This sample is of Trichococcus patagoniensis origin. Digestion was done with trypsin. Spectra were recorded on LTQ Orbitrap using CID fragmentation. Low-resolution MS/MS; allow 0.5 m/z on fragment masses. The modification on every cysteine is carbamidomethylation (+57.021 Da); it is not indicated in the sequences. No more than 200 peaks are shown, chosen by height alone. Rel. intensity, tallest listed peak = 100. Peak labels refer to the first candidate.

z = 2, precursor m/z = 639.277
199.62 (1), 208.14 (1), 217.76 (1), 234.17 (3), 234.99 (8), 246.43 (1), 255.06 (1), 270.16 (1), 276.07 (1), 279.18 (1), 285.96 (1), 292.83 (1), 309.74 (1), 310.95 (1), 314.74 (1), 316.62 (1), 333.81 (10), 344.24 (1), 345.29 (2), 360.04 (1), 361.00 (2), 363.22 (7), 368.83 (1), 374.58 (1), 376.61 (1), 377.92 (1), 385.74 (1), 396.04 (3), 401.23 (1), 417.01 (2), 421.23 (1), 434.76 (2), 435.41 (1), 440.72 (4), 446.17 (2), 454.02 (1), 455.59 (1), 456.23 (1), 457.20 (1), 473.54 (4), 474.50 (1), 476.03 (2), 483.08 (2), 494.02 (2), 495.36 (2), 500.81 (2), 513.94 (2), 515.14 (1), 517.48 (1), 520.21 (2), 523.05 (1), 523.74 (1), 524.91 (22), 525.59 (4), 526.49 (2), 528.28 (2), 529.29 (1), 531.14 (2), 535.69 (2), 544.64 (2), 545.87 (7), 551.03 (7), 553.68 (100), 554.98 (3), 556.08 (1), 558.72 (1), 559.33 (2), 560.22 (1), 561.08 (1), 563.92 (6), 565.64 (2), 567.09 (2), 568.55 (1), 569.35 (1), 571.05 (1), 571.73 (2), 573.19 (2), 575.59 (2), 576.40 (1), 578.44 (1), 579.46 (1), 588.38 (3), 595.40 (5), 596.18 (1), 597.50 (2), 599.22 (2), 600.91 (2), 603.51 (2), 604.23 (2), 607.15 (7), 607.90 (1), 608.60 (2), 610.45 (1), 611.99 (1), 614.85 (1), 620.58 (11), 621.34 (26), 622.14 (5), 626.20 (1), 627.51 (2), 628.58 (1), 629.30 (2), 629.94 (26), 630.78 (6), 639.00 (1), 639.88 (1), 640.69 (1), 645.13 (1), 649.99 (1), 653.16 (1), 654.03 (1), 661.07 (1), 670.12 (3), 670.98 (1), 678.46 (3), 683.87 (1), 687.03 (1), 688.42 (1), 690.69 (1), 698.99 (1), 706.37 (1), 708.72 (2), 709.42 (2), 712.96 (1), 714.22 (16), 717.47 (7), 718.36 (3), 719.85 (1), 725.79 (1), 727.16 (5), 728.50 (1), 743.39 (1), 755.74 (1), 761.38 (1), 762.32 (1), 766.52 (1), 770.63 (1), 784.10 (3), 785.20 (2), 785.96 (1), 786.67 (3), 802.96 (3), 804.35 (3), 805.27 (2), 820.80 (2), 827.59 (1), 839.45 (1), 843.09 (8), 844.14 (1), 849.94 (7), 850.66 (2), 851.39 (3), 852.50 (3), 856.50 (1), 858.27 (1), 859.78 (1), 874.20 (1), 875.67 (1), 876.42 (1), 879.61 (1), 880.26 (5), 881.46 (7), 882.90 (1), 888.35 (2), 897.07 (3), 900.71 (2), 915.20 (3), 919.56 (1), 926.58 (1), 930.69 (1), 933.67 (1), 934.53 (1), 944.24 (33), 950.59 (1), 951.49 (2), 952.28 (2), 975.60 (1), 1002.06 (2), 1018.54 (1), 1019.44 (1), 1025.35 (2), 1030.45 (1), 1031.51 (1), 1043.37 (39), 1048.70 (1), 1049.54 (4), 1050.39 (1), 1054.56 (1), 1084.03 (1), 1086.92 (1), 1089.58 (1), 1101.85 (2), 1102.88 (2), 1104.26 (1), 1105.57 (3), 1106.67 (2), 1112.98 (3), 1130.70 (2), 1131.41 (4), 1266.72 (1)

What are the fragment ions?
y3 363.22
y5 551.03
y6 714.22
y7 843.09
y8 944.24
y9 1043.37
b2 234.99
b3 333.81
b6 727.16
b7 784.10
b8 915.20
b10 1131.41
y4-H2O 476.03
b4-H2O 417.01
p-H2O^2 629.94
b7 M+1 785.20
y7 M+1 844.14

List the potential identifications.
SM[+15.9949]VTEYGMSEK
Estimated probability: 0.99

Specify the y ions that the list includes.
y3, y5, y6, y7, y8 and y9.

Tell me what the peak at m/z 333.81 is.
What appears at m/z 333.81 is b3, namely the first 3 residues (SMV), charge 1+.